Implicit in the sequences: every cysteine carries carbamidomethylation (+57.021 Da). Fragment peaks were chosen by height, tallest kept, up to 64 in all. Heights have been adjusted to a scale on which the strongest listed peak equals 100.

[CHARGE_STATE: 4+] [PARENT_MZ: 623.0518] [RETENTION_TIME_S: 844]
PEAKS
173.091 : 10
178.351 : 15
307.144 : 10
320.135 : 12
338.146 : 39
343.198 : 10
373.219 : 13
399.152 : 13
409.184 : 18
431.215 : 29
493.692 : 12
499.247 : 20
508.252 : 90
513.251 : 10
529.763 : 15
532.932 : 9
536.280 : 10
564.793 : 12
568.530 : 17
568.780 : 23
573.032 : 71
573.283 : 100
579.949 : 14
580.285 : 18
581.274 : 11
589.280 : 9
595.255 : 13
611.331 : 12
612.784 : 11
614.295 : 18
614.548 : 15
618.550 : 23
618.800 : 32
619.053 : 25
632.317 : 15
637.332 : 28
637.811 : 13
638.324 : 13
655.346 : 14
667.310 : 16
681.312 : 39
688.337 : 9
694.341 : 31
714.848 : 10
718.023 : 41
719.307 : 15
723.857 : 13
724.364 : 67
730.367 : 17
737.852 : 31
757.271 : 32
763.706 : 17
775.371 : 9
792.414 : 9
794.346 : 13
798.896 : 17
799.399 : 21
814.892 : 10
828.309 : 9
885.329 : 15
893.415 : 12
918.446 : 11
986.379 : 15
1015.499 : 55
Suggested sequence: AEHAADAQVHGHHLPGHSTYPTR
Match probability: 99%
Competing matches: none in contention
Error: +1.5 ppm; Cleavages seen: 16 of 22; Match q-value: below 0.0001
Fragment annotation: 373.219 = y3 | 536.280 = y4 | 637.332 = y5 | 724.364 = y6 | 431.215 = y7^2 | 918.446 = y8 | 1015.499 = y9 | 508.252 = y9^2 | 564.793 = y10^2 | 730.367 = y13^2 | 798.896 = y14^2 | 532.932 = y14^3 | 632.317 = y17^3 | 694.341 = y19^3 | 718.023 = y20^3 | 763.706 = y21^3 | 573.032 = y21^4 | 338.146 = b3 | 409.184 = b4 | 595.255 = b6 | 794.346 = b8 | 893.415 = b9 | 612.784 = b12^2 | 681.312 = b13^2 | 737.852 = b14^2 | 814.892 = b16^2 | 589.280 = b17^3 | 499.247 = y9-H2O^2 | 320.135 = b3-H2O | 173.091 = a2 | 618.550 = prec-H2O^4 | 618.800 = prec-NH3^4 | 573.283 = y21^4+i | 619.053 = prec-NH3^4+i | 799.399 = y14^2+i

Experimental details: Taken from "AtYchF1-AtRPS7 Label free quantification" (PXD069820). The sample was taken from Arabidopsis thaliana. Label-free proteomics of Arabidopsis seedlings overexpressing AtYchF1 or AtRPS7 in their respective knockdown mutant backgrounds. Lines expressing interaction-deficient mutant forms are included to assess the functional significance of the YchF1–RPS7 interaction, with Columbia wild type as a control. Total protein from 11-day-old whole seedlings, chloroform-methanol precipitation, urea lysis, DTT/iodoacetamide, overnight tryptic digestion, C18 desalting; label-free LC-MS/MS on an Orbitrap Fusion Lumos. Conditions of this sample: material: whole seedlings; time: 11 days old. Proteolysis was carried out with trypsin. The measurements used Orbitrap Fusion Lumos as the mass spectrometer and HCD for fragmentation.